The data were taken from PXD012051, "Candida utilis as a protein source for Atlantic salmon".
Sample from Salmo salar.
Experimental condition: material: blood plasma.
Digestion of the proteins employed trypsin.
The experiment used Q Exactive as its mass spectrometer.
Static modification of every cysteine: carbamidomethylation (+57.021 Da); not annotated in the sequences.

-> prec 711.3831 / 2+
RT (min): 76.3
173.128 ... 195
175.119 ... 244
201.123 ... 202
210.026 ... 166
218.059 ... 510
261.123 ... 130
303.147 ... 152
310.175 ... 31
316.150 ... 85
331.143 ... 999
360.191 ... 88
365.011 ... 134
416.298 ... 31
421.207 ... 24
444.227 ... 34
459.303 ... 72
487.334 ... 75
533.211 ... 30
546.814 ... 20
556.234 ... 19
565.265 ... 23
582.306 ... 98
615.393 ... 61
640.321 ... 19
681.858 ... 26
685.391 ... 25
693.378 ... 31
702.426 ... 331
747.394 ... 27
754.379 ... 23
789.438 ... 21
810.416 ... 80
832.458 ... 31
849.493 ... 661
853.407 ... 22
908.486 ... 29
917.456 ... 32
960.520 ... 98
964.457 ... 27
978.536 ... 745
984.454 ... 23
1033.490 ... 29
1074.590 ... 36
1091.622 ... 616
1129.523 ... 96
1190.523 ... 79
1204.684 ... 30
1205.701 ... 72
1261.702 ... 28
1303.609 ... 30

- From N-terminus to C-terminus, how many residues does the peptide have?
  The peptide is 12 residues long.

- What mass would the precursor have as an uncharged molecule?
  It is 1420.752 Da, since (m/z − 1.00728) × 2 gives that value.

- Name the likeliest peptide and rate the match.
  CGLLEFSQALKR [99%]

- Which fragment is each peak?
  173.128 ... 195 unassigned
175.119 ... 244 y(1)
201.123 ... 202 unassigned
210.026 ... 166 unassigned
218.059 ... 510 b(2)
261.123 ... 130 unassigned
303.147 ... 152 a(3)
310.175 ... 31 unassigned
316.150 ... 85 unassigned
331.143 ... 999 b(3)
360.191 ... 88 unassigned
365.011 ... 134 unassigned
416.298 ... 31 y(3)
421.207 ... 24 unassigned
444.227 ... 34 b(4)
459.303 ... 72 unassigned
487.334 ... 75 y(4)
533.211 ... 30 unassigned
546.814 ... 20 unassigned
556.234 ... 19 unassigned
565.265 ... 23 unassigned
582.306 ... 98 unassigned
615.393 ... 61 y(5)
640.321 ... 19 unassigned
681.858 ... 26 unassigned
685.391 ... 25 unassigned
693.378 ... 31 unassigned
702.426 ... 331 y(6)
747.394 ... 27 unassigned
754.379 ... 23 unassigned
789.438 ... 21 unassigned
810.416 ... 80 unassigned
832.458 ... 31 unassigned
849.493 ... 661 y(7)
853.407 ... 22 unassigned
908.486 ... 29 unassigned
917.456 ... 32 unassigned
960.520 ... 98 y(8)-H2O
964.457 ... 27 unassigned
978.536 ... 745 y(8)
984.454 ... 23 unassigned
1033.490 ... 29 unassigned
1074.590 ... 36 y(9)-NH3
1091.622 ... 616 y(9)
1129.523 ... 96 unassigned
1190.523 ... 79 unassigned
1204.684 ... 30 unassigned
1205.701 ... 72 unassigned
1261.702 ... 28 unassigned
1303.609 ... 30 unassigned

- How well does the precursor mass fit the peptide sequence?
  Theoretical m/z = 711.3821, thus error = +1.4 ppm.

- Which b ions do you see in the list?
  b2, b3 and b4.

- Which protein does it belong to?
  Complement C5 isoform X1 (c5, A0A1S3PRG9), residues 1174 to 1185.

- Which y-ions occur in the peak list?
  y1, y3, y4, y5, y6, y7, y8 and y9.